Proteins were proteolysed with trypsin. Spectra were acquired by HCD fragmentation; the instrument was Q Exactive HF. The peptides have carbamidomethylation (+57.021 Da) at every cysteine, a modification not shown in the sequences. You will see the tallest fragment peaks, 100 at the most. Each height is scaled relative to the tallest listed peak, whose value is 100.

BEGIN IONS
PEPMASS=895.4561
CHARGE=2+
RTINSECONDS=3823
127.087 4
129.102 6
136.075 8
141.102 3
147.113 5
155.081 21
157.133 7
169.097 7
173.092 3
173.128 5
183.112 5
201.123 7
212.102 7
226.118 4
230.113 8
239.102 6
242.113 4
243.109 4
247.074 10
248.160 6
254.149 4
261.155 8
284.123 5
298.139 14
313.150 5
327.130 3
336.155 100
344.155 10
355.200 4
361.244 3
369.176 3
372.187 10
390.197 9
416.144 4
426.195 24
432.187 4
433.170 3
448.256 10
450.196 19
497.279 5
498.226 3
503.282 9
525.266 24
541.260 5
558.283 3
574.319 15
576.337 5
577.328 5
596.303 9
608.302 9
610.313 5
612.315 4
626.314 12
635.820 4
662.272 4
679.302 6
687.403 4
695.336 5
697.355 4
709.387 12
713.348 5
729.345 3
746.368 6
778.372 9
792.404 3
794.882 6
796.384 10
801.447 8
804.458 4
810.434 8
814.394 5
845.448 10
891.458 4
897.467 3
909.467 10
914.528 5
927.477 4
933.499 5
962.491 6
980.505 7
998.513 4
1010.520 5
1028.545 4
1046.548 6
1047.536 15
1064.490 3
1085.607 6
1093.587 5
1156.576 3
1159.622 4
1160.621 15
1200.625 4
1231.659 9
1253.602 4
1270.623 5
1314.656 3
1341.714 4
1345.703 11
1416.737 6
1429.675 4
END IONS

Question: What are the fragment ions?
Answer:
ion	m/z
y(2) +GY	239.10
y(3) +P	336.16
y(4) +N	450.20
y(6) +TQ	679.30
b(6)	610.31
b(7) +V	709.39
b(8) +T	810.43
b(9) +S	897.47
b(10) +T	998.51
y(4)-H2O	432.19
y(4)-NH3	433.17
y(6)-NH3	662.27
y(10)-NH3	1064.49
b(10)-H2O	980.51
b(11)-H2O	1093.59
a(2)	157.13
int. PAE	298.14
int. TQN	344.16
int. PAEQ	426.20
int. PAEQV	525.27
int. PAEQVT	626.31
imm Y	136.08

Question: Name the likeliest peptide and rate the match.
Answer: {"AIPAEQVTSTITQNPGY": "99%"}

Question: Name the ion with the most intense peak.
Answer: m/z 336.155 is assigned as y(3), that is, the last 3 residues (PGY), charge 1+.

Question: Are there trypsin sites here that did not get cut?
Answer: No, none.

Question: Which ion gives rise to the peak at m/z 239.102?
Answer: The peak at m/z 239.102 comes from y(2), that is, the last 2 residues (GY), charge 1+.